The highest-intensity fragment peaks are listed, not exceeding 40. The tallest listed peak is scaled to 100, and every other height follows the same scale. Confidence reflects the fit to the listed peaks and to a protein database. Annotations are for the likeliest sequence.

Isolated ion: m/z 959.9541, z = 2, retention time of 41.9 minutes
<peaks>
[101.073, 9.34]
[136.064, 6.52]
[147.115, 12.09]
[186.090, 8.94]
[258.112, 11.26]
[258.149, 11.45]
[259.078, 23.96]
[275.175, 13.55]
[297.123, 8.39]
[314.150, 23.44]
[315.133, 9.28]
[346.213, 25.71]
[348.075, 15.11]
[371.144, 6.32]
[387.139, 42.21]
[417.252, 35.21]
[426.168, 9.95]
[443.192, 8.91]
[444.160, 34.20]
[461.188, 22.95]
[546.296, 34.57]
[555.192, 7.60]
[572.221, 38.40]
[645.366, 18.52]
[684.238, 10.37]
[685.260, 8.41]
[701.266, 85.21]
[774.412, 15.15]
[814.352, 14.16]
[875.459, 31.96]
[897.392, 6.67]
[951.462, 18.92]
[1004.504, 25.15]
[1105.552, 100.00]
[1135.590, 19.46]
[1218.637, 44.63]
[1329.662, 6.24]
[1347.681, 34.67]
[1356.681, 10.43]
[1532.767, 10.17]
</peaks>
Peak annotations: 147.115 (y1 +K); 275.175 (y2 +Q); 346.213 (y3 +A); 417.252 (y4 +A); 546.296 (y5 +E); 645.366 (y6 +V); 774.412 (y7 +E); 875.459 (y8 +T); 1004.504 (y9 +E); 1105.552 (y10 +T); 1218.637 (y11 +I); 1347.681 (y12 +E); 1532.767 (y14 +GQ); 259.078 (b2 +(pyro)-QM(ox)); 387.139 (b3 +Q); 444.160 (b4 +G); 572.221 (b5 +Q); 701.266 (b6 +E); 814.352 (b7 +I); 258.149 (y2-NH3); 1329.662 (y12-H2O); 555.192 (b5-NH3); 684.238 (b6-NH3); 897.392 (b8-H2O); 186.090 (int. QG); 258.112 (int. QE); 297.123 (int. GQE-H2O); 314.150 (int. QGQ); 315.133 (int. GQE); 443.192 (int. QGQE); 461.188 (int. M(ox)QGQ); 101.073 (Imm-Q)
Best hit: (pyro)-QM(ox)QGQEITETEVEAAQK
Conf.: 99%
Modified residues: cyclisation to pyroglutamate on the N-terminus and oxidation on M2
Molecular formula: C78H127N21O33S
Explained intensity: 89%
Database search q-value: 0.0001
Protein: UPF0342 protein BTBSAS_90085 (yheA, A0A1D2L2L8)
Organism: Brochothrix thermosphacta
Residues the ladder does not order: Q1-M2

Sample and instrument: Sample conditions: material: bacterial cells; medium: meat simulation medium; time: exponential growth phase. Enzymatic digestion was performed using trypsin. Acquisition: HCD on Q Exactive HF-X.